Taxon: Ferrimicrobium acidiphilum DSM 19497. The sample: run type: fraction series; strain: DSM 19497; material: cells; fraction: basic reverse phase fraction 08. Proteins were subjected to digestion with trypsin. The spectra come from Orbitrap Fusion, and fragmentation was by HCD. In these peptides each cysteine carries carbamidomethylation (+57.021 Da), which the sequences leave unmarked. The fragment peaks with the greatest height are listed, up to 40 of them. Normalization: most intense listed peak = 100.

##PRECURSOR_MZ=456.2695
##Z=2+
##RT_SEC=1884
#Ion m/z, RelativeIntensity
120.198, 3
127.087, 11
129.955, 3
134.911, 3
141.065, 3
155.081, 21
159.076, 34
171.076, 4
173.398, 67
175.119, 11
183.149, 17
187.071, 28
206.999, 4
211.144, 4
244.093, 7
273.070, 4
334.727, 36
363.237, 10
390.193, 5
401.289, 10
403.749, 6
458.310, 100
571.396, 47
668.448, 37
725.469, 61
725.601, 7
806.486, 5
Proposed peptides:
1. DAGPIGLIR - 99%
PTMs: none
Formula: C40H70N12O12
Precursor mass error: +0.9 ppm
Intensity explained: 79%
Bonds covered: 6 of 8
Specificity: one end was not made by the enzyme
Fragment annotation:
y(1): 175.12
y(3): 401.29
y(4): 458.31
y(5): 571.40
y(6): 668.45
y(6)++: 334.73
y(7): 725.47
y(7)++: 363.24
b(2): 187.07
b(3): 244.09
a(2): 159.08
internal GP-CO: 127.09
internal GP: 155.08
internal PI-CO: 183.15
internal PI: 211.14